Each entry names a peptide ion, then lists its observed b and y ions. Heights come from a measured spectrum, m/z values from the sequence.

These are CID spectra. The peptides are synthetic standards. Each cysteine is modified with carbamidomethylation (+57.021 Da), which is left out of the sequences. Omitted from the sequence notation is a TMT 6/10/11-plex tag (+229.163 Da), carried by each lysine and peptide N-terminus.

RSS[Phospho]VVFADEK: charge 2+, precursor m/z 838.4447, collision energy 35
376.276;25 <y1>
386.271;8 <b1>
473.303;3 <b2>
505.318;100 <y2>
518.797;1 <y7^2>
528.776;1 <b7^2>
586.289;2 <b8^2>
602.297;11 <y8^2>
620.345;12 <y3>
640.302;2 <b3>
650.810;4 <b9^2>
691.382;15 <y4>
739.370;7 <b4>
937.519;25 <y6>
985.507;9 <b6>
1036.588;22 <y7>
1056.544;8 <b7>
1171.571;56 <b8>
1203.586;6 <y8>
1290.618;5 <y9>
1300.614;13 <b9>

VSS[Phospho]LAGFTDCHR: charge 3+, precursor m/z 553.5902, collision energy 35
175.119;15 <y1>
236.608;10 <y3^2>
294.121;10 <y4^2>
312.178;7 <y2>
329.239;6 <b1>
344.645;46 <y5^2>
416.271;34 <b2>
418.179;28 <y6^2>
446.690;100 <y7^2>
472.209;35 <y3>
482.209;45 <y8^2>
538.751;82 <y9^2>
583.269;16 <b3>
587.235;50 <y4>
622.250;11 <y10^2>
665.766;4 <y11^2>
688.283;82 <y5>
696.353;15 <b4>
742.826;30 <b11^2>
767.390;31 <b5>
824.412;33 <b6>
835.352;16 <y6>
892.373;27 <y7>
963.410;2 <y8>
971.480;6 <b7>
1072.528;1 <b8>
1187.555;3 <b9>

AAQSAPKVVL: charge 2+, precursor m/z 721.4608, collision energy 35
301.207;12 <b1>
372.244;14 <b2>
471.813;2 <y7^2>
500.303;19 <b3>
556.845;46 <b7^2>
587.335;20 <b4>
606.379;100 <b8^2>
655.913;85 <b9^2>
658.372;28 <b5>
687.497;2 <y4>
784.549;42 <y5>
855.586;13 <y6>
942.619;19 <y7>
1070.677;12 <y8>
1141.714;16 <y9>
1211.751;2 <b8>